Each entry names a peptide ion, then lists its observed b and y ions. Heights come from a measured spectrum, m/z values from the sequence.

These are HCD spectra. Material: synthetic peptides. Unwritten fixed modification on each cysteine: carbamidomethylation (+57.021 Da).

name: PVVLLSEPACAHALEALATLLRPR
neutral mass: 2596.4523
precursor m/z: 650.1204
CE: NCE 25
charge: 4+
1) 197.128   643 (b2)
2) 296.197   511 (b3)
3) 409.281   377 (b4)
4) 487.628   26 (y13+++)
5) 522.365   255 (b5)
6) 609.397   45 (b6)
7) 620.681   859 (y17+++)
8) 626.890   44 (y11++)
9) 662.409   71 (y12++)
10) 663.695   178 (y18+++)
11) 692.705   999 (y19+++)
12) 730.400   802 (y20+++)
13) 730.938   36 (y13++)
14) 738.440   64 (b7)
15) 766.457   51 (y14++)
16) 768.095   580 (y21+++)
17) 801.118   575 (y22+++)
18) 834.140   34 (y23+++)
19) 846.472   46 (y15++)
20) 881.991   38 (y16++)
21) 930.517   504 (y17++)
22) 995.039   60 (y18++)
23) 1038.555   191 (y19++)
24) 1095.097   83 (y20++)

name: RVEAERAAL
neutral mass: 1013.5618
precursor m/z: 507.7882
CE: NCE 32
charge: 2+
1) 132.102   373 (y1)
2) 203.139   374 (y2)
3) 371.204   999 (b6++)
4) 385.219   391 (b3)
5) 406.722   224 (b7++)
6) 430.277   375 (y4)
7) 442.241   425 (b8++)
8) 456.257   204 (b4)
9) 585.299   529 (b5)
10) 630.357   543 (y6)
11) 759.400   724 (y7)
12) 858.468   785 (y8)

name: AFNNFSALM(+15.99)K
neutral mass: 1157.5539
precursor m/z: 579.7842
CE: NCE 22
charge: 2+
1) 147.113   135 (y1)
2) 219.113   487 (b2)
3) 294.148   179 (y2)
4) 333.156   153 (b3)
5) 407.232   116 (y3)
6) 413.710   7 (y7++)
7) 447.199   163 (b4)
8) 470.731   468 (y8++)
9) 478.269   194 (y4)
10) 544.266   260 (y9++)
11) 565.301   786 (y5)
12) 594.267   231 (b5)
13) 681.299   30 (b6)
14) 712.370   434 (y6)
15) 752.336   11 (b7)
16) 826.413   411 (y7)
17) 865.420   31 (b8)
18) 940.456   999 (y8)
19) 1012.456   47 (b9)
20) 1087.524   9 (y9)

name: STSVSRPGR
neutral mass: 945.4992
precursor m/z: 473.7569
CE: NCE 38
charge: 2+
1) 175.119   999 (y1)
2) 189.087   198 (b2)
3) 329.193   427 (y3)
4) 379.717   144 (y7++)
5) 430.241   239 (y8++)
6) 618.321   132 (b6)
7) 758.427   92 (y7)

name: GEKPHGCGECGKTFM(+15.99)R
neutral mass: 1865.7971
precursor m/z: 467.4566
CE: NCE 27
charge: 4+
1) 175.119   80 (y1)
2) 187.071   244 (b2)
3) 235.115   46 (y3++)
4) 275.143   345 (b5++)
5) 285.639   82 (y4++)
6) 303.653   58 (b6++)
7) 315.166   19 (b3)
8) 322.154   54 (y2)
9) 378.197   59 (y6++)
10) 383.669   70 (b7++)
11) 412.179   25 (b8++)
12) 412.219   16 (b4)
13) 433.185   42 (b12+++)
14) 440.183   57 (y11+++)
15) 458.212   249 (y7++)
16) 466.868   100 (b13+++)
17) 469.223   196 (y3)
18) 476.701   217 (b9++)
19) 485.869   208 (y12+++)
20) 518.220   643 (y13+++)
21) 522.734   21 (y8++)
22) 549.278   107 (b5)
23) 551.244   220 (y9++)
24) 556.716   89 (b10++)
25) 560.918   999 (y14+++)
26) 564.902   26 (b15+++)
27) 570.270   456 (y4)
28) 585.227   250 (b11++)
29) 603.932   36 (y15+++)
30) 606.299   17 (b6)
31) 631.260   151 (y10++)
32) 649.274   94 (b12++)
33) 659.771   553 (y11++)
34) 728.300   154 (y12++)
35) 755.387   22 (y6)
36) 766.330   40 (b7)
37) 776.826   50 (y13++)
38) 952.394   33 (b9)

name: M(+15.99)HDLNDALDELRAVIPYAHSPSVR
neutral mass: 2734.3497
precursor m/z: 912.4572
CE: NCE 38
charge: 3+
1) 175.119   689 (y1)
2) 257.110   212 (b4++)
3) 285.102   798 (b2)
4) 400.129   584 (b3)
5) 458.272   266 (y4)
6) 507.262   147 (y9++)
7) 513.213   98 (b4)
8) 545.304   298 (y5)
9) 682.363   249 (y6)
10) 783.449   573 (y14++)
11) 847.970   640 (y15++)
12) 905.484   182 (y16++)
13) 916.464   133 (y8)
14) 962.026   137 (y17++)
15) 997.545   890 (y18++)
16) 1013.516   999 (y9)
17) 1055.058   242 (y19++)
18) 1112.079   423 (y20++)
19) 1126.600   208 (y10)
20) 1168.621   637 (y21++)
21) 1225.669   153 (y11)
22) 1226.135   988 (y22++)

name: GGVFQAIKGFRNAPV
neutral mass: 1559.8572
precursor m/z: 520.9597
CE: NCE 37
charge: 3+
1) 115.050   135 (b2)
2) 118.086   125 (y1)
3) 214.119   285 (b3)
4) 215.139   745 (y2)
5) 286.176   28 (y3)
6) 361.187   39 (b4)
7) 400.219   11 (y4)
8) 444.756   264 (y8++)
9) 489.246   19 (b5)
10) 501.298   62 (y9++)
11) 536.817   217 (y10++)
12) 556.320   83 (y5)
13) 560.283   16 (b6)
14) 581.330   29 (b11++)
15) 600.846   200 (y11++)
16) 638.352   53 (b12++)
17) 673.367   36 (b7)
18) 673.870   59 (b13++)
19) 674.380   735 (y12++)
20) 703.389   122 (y6)
21) 723.914   29 (y13++)
22) 752.425   15 (y14++)
23) 760.410   999 (y7)
24) 858.483   133 (b9)
25) 888.505   699 (y8)
26) 1001.589   277 (y9)
27) 1072.626   377 (y10)
28) 1200.685   30 (y11)